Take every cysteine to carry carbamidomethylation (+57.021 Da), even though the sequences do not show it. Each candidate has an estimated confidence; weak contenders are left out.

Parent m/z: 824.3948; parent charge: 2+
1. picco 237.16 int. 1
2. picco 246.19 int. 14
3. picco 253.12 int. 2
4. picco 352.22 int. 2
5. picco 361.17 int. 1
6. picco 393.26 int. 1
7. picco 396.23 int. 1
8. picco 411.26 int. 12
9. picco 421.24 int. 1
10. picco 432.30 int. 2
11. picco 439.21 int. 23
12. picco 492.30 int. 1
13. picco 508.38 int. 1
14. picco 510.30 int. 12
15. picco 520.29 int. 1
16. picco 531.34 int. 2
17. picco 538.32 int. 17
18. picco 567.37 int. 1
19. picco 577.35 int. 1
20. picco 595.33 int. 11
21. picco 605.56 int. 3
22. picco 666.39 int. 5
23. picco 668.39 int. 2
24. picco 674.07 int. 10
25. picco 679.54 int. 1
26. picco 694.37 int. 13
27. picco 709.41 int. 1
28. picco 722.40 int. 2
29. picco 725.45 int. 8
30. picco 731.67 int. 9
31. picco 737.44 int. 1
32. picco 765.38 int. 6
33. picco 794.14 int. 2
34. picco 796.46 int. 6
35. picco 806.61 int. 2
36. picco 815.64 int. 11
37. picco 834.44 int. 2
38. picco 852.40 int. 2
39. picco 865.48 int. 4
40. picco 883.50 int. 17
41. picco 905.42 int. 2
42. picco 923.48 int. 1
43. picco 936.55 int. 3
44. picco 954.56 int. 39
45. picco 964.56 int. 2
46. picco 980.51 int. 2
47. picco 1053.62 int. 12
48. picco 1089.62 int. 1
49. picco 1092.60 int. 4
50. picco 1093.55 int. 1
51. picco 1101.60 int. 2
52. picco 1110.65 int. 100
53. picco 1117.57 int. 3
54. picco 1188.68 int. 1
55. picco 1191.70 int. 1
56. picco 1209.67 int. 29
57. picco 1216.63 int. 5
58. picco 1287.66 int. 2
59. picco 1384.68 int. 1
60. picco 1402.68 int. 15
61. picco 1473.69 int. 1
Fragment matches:
* 246.19 = y2
* 411.26 = a4
* 432.30 = y4
* 439.21 = b4
* 510.30 = a5
* 531.34 = y5
* 538.32 = b5
* 595.33 = b6
* 605.56 = y13++
* 666.39 = a7
* 668.39 = y6
* 674.07 = y14++
* 694.37 = b7
* 722.40 = y15-H2O++
* 725.45 = y7
* 731.67 = y15++
* 765.38 = b8
* 796.46 = y8
* 815.64 = parent-H2O++
* 834.44 = b9-H2O
* 852.40 = b9
* 865.48 = y9-H2O
* 883.50 = y9
* 923.48 = b10
* 936.55 = y10-H2O
* 954.56 = y10
* 980.51 = b11
* 1053.62 = y11
* 1092.60 = y12-H2O
* 1110.65 = y12
* 1117.57 = b12
* 1209.67 = y13
* 1216.63 = b13
* 1287.66 = b14
* 1384.68 = b15-H2O
* 1402.68 = b15
* 1473.69 = b16
Best hit: ADDHVGVASAGHVADAR
Confidence: almost certain
Modifications: none
Elemental formula: C67H106N24O25
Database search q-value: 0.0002
Order taken from the database: A1-D2

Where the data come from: Sample details: run type: fraction series; organism: Candidatus Nanohaloarchaeum antarcticus with Halorubrum lacusprofundi (enrichment co-culture); material: cells (whole cell protein extract); extract: SDS-PAGE gel slice, in-gel trypsin digest; fraction: gel slice below 52 kDa. Proteolytic enzyme: trypsin. Instrument for these spectra: Orbitrap Fusion Lumos. Fragment m/z values are accurate only to about 0.5.